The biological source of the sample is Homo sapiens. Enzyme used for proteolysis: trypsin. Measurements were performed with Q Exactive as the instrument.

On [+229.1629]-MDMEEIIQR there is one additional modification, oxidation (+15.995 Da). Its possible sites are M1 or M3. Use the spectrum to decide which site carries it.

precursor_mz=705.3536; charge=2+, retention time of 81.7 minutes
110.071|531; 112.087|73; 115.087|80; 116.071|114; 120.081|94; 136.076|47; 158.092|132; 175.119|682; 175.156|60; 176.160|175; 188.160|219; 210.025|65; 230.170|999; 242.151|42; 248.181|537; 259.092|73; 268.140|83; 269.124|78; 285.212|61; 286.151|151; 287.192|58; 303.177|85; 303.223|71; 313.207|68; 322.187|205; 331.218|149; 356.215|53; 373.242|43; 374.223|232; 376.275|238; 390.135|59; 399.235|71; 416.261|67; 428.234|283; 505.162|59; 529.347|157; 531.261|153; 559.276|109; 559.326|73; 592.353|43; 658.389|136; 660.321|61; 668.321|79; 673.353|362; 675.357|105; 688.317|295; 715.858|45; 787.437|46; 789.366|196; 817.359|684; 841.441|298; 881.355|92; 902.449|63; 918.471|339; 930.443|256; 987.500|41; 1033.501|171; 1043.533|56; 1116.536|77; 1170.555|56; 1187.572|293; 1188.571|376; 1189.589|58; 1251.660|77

It is M1, and not M3, that fits y7 at 918.471 and y8 at 1033.501. The peptide is [+229.1629]-M[+15.9949]DMEEIIQR, with the modification on M1.

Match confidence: secure
Peak identities: intact tag (230.170), b5-CH4SO (817.359), y1 (175.119), p-CH4SO²⁺ (673.353), y7 (918.471), b4-CH4SO (688.317), b2-CH4SO (428.234), b6-CH4SO (930.443), y8 (1033.501), y4 (529.347), y2-NH3 (286.151), y5 (658.389), y1-NH3 (158.092), b3-CH4SO (559.276), b5 (881.355), y2 (303.177), imm. R-NH3 (112.087), y3-NH3 (399.235), y3 (416.261), b7-CH4SO (1043.533), y6 (787.437)